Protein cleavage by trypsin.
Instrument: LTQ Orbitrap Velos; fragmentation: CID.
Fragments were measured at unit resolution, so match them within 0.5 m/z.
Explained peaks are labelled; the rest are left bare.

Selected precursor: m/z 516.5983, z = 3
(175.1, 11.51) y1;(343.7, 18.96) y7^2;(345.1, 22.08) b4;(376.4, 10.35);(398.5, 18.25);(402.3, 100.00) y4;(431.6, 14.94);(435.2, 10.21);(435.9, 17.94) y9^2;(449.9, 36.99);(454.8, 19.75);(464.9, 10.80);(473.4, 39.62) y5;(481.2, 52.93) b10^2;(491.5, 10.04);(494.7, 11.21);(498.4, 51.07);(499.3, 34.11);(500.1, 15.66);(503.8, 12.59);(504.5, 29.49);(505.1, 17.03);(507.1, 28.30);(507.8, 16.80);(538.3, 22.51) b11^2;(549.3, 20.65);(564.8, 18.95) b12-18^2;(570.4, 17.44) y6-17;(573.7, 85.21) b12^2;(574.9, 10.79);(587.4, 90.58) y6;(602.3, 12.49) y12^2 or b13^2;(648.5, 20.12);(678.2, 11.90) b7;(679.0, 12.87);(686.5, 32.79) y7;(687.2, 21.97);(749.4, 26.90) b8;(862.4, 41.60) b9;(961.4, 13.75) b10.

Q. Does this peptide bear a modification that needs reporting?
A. Modifications to report: none.

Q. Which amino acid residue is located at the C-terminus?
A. Arginine (R)

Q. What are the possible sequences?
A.
* ASEGADFALVNAGGIR, 0.99

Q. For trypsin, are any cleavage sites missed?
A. Count: 0.

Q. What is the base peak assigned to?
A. It is y4 at m/z 402.3: the last 4 residues (GGIR), charge 1+.

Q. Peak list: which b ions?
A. b4, b7, b8, b9, b10, b11 and b12.